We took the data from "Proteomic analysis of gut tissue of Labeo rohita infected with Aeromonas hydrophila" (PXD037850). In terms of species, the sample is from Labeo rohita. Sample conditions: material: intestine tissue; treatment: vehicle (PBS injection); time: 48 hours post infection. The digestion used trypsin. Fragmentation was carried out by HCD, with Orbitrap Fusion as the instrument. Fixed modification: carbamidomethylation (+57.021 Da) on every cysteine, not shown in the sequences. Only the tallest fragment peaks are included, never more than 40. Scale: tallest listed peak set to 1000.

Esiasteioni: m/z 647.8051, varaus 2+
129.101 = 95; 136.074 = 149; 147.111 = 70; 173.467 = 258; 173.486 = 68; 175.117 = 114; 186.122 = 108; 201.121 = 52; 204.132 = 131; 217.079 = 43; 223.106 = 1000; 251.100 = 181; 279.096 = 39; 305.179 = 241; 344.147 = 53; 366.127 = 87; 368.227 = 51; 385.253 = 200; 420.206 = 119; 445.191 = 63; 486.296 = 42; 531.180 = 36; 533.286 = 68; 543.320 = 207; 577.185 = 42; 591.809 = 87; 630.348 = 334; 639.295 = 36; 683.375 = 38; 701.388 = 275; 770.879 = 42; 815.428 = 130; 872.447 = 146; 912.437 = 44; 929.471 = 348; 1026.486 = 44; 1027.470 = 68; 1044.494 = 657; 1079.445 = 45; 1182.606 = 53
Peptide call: SYDGGNASGTPIR
Match confidence: confident
Modifications: none
Explained intensity: 72%
Order not shown by the fragments: S1-Y2, P11-I12
Identified fragments: {"imm(Y)": 136.074, "y1": 175.117, "a2": 223.106, "b2": 251.100, "int YD": 279.096, "b3": 366.127, "y3-NH3": 368.227, "y3": 385.253, "y4": 486.296, "y5": 543.320, "b6-NH3": 577.185, "y6": 630.348, "y7-H2O": 683.375, "y7": 701.388, "y8": 815.428, "y9": 872.447, "y10-NH3": 912.437, "y10": 929.471, "y11-H2O": 1026.486, "y11-NH3": 1027.470, "y11": 1044.494}